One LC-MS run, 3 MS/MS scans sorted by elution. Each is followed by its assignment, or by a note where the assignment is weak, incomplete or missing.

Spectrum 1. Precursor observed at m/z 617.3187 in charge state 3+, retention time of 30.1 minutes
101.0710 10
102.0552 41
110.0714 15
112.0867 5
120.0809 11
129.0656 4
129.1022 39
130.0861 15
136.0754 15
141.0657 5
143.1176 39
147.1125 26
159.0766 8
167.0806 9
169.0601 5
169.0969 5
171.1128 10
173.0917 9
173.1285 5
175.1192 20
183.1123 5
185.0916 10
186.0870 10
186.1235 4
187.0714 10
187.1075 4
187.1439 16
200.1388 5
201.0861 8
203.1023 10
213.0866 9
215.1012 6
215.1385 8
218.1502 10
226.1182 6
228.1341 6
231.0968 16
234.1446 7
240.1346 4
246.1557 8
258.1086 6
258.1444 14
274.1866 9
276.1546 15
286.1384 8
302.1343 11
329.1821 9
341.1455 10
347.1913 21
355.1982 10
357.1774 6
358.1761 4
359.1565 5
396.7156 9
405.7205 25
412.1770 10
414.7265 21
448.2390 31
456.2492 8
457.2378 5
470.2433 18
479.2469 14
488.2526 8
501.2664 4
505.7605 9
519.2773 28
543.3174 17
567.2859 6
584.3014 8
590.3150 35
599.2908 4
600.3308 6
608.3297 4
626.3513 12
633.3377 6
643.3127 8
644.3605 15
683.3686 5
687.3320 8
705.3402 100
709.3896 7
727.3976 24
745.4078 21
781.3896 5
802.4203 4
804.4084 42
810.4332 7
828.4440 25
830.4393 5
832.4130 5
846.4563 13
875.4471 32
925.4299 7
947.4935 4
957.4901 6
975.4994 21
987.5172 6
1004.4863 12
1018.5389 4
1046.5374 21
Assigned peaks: 147.1125 is y(1) +K, 276.1546 is y(2) +E, 347.1913 is y(3) +A, 448.2390 is y(4) +T, 519.2773 is y(5) +A, 590.3150 is y(6) +A, 705.3402 is y(7) +D, 804.4084 is y(8) +V, 875.4471 is y(9) +A, 1004.4863 is y(10) +E, 215.1385 is b(2) +TL, 543.3174 is b(5) +KGE[Methyl], 644.3605 is b(6) +T, 745.4078 is b(7) +T, 846.4563 is b(8) +T, 975.4994 is b(9) +E, 488.2526 is b(9)^2+, 1046.5374 is b(10) +A, 129.1022 is y(1)-H2O, 130.0861 is y(1)-NH3, 258.1444 is y(2)-H2O, 329.1821 is y(3)-H2O, 501.2664 is y(5)-H2O, 687.3320 is y(7)-H2O, 626.3513 is b(6)-H2O, 727.3976 is b(7)-H2O, 828.4440 is b(8)-H2O, 414.7265 is b(8)-H2O^2+, 957.4901 is b(9)-H2O, 479.2469 is b(9)-H2O^2+, 187.1439 is a(2), 1018.5389 is a(10), 143.1176 is AV-CO internal, 159.0766 is DA-CO internal, 171.1128 is AV internal, 173.0917 is AT internal, 185.0916 is TT-H2O internal, 186.1235 is KG internal, 187.0714 is DA internal, 187.1075 is VD-CO internal, 201.0861 is GE[Methyl] internal, 203.1023 is TT internal, 213.0866 is TE-H2O internal, 215.1012 is VD internal, 231.0968 is TE internal, 258.1086 is DAA internal, 286.1384 is AVD internal, 302.1343 is GE[Methyl]T internal, 357.1774 is AVDA internal, 359.1565 is DAAT internal, 102.0552 is Imm-E
Match: TLKGE[Methyl]TTTEAVDAATAEK (confidence 45%) / TLK[Methyl]GETTTEAVDAATAEK (confidence 45%)
Species: Streptococcus sp.

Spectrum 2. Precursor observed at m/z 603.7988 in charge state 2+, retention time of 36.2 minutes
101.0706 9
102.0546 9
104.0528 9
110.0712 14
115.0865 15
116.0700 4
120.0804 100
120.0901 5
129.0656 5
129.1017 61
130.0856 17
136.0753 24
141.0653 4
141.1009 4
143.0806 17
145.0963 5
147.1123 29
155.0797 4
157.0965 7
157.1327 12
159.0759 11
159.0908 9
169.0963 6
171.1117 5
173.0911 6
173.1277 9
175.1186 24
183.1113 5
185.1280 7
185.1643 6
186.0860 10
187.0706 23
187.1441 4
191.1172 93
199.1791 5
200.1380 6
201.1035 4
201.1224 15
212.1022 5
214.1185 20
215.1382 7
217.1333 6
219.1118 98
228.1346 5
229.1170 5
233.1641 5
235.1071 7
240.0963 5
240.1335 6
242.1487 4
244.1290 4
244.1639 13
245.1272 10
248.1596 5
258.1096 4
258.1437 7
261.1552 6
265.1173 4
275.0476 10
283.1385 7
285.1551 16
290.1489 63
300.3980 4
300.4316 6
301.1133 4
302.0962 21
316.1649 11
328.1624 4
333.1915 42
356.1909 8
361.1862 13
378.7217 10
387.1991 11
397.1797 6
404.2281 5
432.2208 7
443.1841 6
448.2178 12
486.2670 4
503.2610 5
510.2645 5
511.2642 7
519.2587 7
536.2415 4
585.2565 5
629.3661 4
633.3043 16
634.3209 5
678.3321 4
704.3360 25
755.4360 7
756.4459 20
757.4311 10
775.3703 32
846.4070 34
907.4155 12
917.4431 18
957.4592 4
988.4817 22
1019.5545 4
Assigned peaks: 175.1186 is y(1) +R, 290.1489 is y(2) +D, 361.1862 is y(3) +A, 775.3703 is y(6) +EWV, 285.1551 is b(2) +K[Acetyl]N, 432.2208 is b(3) +F, 846.4070 is b(6) +EWV, 917.4431 is b(7) +A, 404.2281 is a(3), 102.0546 is Imm-E, 120.0804 is Imm-F, 159.0908 is Imm-W
Match: K[Acetyl]NFEWVADR (confidence 45%)

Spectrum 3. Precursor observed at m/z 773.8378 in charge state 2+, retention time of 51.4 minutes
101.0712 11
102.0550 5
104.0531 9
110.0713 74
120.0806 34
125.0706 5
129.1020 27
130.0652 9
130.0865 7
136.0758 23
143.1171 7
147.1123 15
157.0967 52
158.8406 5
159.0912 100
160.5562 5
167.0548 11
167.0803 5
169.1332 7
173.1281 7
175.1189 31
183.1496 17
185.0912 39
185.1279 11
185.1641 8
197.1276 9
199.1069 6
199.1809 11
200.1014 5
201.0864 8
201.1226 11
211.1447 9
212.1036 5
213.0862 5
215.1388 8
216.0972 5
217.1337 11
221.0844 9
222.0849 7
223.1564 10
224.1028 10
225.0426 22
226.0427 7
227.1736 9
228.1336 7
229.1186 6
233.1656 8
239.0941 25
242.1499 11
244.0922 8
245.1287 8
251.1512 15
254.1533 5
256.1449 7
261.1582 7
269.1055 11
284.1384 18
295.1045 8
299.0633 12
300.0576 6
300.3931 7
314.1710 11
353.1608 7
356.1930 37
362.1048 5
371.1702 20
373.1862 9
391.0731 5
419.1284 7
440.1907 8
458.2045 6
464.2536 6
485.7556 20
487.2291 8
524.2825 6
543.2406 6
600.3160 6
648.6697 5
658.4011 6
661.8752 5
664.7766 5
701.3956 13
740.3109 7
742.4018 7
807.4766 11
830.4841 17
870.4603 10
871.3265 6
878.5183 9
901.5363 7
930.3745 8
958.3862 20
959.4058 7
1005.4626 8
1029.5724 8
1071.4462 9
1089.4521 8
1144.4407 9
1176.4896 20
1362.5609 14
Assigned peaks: 356.1930 is y(3) +HIS, 487.2291 is y(4) +M, 600.3160 is y(5) +L, 1089.4521 is y(9), 1176.4896 is y(10) +S, 1362.5609 is y(11) +W, 185.0912 is b(2) +SP, 371.1702 is b(3) +W, 458.2045 is b(4) +S, 664.7766 is b(11)^2+, 201.1226 is y(2)-H2O, 1071.4462 is y(9)-H2O, 167.0803 is b(2)-H2O, 353.1608 is b(3)-H2O, 440.1907 is b(4)-H2O, 157.0967 is a(2), 102.0550 is Imm-E, 104.0531 is Imm-M, 110.0713 is Imm-H, 159.0912 is Imm-W
Match: SPWSMDENLMHIS (confidence 99%)
Modified residues: none
Calculated monoisotopic mass: 1545.6592 Da
Species: Mus musculus

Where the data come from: Origin (species): Mus musculus. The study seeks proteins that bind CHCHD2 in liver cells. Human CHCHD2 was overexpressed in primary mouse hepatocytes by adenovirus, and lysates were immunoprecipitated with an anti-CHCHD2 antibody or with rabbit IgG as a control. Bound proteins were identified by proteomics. The sample: material: primary hepatocytes; genotype: overexpression of human CHCHD2 (adenovirus); extract: co-immunoprecipitation eluate. Digestion of the proteins employed trypsin. Tandem mass spectra were obtained on Q Exactive HF.